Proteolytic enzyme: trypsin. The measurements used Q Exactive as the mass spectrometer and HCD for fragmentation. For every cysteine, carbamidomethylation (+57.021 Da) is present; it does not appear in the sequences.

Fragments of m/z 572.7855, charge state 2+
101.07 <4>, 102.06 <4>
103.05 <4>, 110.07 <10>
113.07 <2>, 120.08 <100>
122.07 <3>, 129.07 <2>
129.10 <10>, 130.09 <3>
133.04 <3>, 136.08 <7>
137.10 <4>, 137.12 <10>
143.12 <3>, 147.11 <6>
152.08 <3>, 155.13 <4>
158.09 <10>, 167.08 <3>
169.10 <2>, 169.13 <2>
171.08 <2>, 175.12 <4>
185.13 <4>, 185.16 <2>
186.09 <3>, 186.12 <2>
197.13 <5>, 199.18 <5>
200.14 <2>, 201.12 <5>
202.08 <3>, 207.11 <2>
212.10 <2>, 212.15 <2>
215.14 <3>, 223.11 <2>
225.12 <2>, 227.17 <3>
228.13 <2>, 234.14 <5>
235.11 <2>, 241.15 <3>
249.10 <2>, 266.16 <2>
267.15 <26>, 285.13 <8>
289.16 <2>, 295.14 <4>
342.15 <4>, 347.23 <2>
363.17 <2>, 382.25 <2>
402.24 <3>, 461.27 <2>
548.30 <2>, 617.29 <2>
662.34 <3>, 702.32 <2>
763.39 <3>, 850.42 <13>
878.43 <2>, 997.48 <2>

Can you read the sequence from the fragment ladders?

At charge 2+, a precursor m/z of 572.7855 gives a neutral mass of 1143.556 Da.

y series, read from the C-terminus, starting from water plus a proton (19.018):
y1 147.11: +128.09 = K
y2 234.14: +87.03 = S
y3 347.23: +113.09 = L/I
y4 461.27: +114.04 = N
y5 548.30: +87.03 = S
y6 662.34: +114.04 = N
y7 763.39: +101.05 = T
y8 850.42: +87.03 = S
y9 997.48: +147.06 = F
Delta (MH+ - last y): 147.08 = F

Peptide match FFSTNSNLSK; calc. mass 1143.556 Da. The masses do not tell L from I, so that choice is not read from the ladders.

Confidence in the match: 99%
Peak annotations:
ion	m/z
y1	147.11
y2	234.14
y3	347.23
y4	461.27
y5	548.30
y6	662.34
y7	763.39
y8	850.42
y9	997.48
b2	295.14
y1-H2O	129.10
y1-NH3	130.09
a2	267.15
int(NL-CO)	200.14
int(LS)	201.12
int(NS)	202.08
int(FS-CO)	207.11
int(NL)	228.13
int(FS)	235.11
Imm-F	120.08